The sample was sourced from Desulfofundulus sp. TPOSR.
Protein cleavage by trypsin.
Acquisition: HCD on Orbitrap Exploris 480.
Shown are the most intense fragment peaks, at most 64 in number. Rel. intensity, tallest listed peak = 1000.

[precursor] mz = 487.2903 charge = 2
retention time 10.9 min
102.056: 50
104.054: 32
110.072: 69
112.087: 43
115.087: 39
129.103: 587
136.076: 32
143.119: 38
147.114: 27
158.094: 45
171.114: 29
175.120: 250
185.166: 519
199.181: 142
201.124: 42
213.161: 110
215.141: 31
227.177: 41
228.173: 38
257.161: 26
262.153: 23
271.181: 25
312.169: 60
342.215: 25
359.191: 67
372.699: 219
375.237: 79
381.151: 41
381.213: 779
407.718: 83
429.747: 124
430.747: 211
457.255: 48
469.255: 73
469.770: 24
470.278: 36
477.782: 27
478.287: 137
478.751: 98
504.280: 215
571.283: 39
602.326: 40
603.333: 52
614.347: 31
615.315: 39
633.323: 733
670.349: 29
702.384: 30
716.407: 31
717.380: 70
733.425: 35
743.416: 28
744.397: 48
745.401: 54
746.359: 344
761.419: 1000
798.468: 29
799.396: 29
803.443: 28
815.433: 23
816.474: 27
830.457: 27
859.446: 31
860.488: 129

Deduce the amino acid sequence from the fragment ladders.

The neutral mass of the precursor (m/z 487.2903, 2+) is 972.566 Da.

Take water plus a proton (19.018) as the start and read the y series from the C-terminus:
y1 175.120: +156.102 = R
y2 262.153: +87.033 = S
y3 375.237: +113.084 = L/I
y4 504.280: +129.043 = E
y5 633.323: +129.043 = E
y6 761.419: +128.096 = K
y7 860.488: +99.069 = V
MH+ minus the last y ion: 113.09 = L/I

We match the spectrum to LVKEELSR, calculated mass 972.560 Da. The mass differences alone cannot distinguish L from I.

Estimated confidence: almost certain
Assigned peaks: imm. E 102.056, imm. R-NH3 112.087, y1-NH3 158.094, y1 175.120, a2 185.166, internal-LS 201.124, b2 213.161, internal-VK 228.173, y2 262.153, y6-NH3++ 372.699, y3 375.237, y6++ 381.213, y7++ 430.747, prec-H2O++ 478.287, y4 504.280, y5-H2O 615.315, y5 633.323, y6-NH3 744.397, y6 761.419, y7 860.488